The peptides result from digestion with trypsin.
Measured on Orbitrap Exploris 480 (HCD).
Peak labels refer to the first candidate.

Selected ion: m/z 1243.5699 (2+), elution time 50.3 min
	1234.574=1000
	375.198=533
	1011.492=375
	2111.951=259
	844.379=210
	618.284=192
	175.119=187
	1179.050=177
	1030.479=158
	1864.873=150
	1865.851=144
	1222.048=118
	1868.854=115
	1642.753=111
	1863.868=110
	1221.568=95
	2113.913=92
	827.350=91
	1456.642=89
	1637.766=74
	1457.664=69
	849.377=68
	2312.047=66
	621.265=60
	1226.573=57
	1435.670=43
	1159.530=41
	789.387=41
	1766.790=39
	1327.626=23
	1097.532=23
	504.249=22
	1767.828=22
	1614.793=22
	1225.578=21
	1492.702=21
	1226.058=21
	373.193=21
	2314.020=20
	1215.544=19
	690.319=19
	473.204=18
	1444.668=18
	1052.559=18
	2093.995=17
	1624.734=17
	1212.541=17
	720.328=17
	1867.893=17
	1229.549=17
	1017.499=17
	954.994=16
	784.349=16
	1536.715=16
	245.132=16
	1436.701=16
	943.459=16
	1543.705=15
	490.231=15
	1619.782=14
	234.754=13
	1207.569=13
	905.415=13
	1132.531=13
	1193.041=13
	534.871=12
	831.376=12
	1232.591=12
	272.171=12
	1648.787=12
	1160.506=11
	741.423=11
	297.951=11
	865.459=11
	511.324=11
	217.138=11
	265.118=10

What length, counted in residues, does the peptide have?
22 amino acid residues.

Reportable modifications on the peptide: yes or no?
Negative.

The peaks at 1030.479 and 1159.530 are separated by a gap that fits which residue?
Observed difference: 129.051. Matching residue: glutamate (E). Residue mass: 129.043.

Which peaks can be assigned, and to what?
175.119: y1+ +R
375.198: y3+ +AE
490.231: y4+ +D
618.284: y6+ +GA
844.379: y8+ +PE
943.459: y9+ +V
1030.479: y10+ +S
1159.530: y11+ +E
1435.670: y13+ +YI
1536.715: y14+ +T
1637.766: y15+ +T
1766.790: y16+ +E
1865.851: y17+ +V
1011.492: y18++ +R
1097.532: y20++ +GD
1179.050: y21++ +Y
621.265: b5+
720.328: b6+ +V
849.377: b7+ +E
1327.626: b11+
1456.642: b12+ +E
1543.705: b13+ +S
1642.753: b14+ +V
1868.854: b16+ +PE
2111.951: b19+ +GAD
2312.047: b21+ +AE
473.204: y4-NH3+
827.350: y8-NH3+
1619.782: y15-H2O+
831.376: b7-H2O+
1624.734: b14-H2O+
265.118: a2+
1234.574: parent-H2O++

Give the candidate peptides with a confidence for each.
EYGDRVETTYIESVPEGADAER
Match confidence: 0.99

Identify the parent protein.
Nucleoside-binding protein (Pden_1766, A1B2W9), residues 57 to 78.

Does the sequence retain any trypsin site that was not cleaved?
The missed-cleavage count is 1, with no cut after R5.

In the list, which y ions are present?
y1, y3, y4, y6, y8, y9, y10, y11, y13, y14, y15, y16, y17, y18, y20 and y21.

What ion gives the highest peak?
m/z 1234.574 is labelled parent-H2O++, which refers to the whole peptide after loss of water.